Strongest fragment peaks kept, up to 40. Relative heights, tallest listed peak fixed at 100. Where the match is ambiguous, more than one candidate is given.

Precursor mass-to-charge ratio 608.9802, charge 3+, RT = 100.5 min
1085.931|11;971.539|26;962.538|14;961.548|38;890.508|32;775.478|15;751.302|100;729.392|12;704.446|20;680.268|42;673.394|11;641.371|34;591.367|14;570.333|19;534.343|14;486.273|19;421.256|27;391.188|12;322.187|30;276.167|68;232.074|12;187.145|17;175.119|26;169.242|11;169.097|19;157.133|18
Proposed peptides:
- ALHVLGLADAIAC[+57.0215]EDTR [99%]
PTMs: carbamidomethylation on C13 | Calculated monoisotopic mass: 1823.9200 Da | Explained intensity: 71% | Protein match: Ribosomal RNA small subunit methyltransferase I (yraL, Q1LHS3) | Protein positions: 35-51 | Taxon: Cupriavidus metallidurans | Precursor neutral mass: 1823.919 Da
Interpreted peaks:
a2	157.133
y1	175.119
internal AC[+57.0215]	232.074
y2	276.167
b3	322.187
y3	391.188
b4	421.256
b5	534.343
b6	591.367
y5	680.268
b7	704.446
y6	751.302
b8	775.478
b9	890.508
b10	961.548

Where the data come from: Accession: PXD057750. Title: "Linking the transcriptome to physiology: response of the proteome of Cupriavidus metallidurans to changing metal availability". Sample organism: Cupriavidus metallidurans CH34. Sample details: medium: Tris-buffered mineral salt medium with sodium gluconate. Protease used: trypsin. MS/MS on Orbitrap Exploris 480, fragmentation by HCD.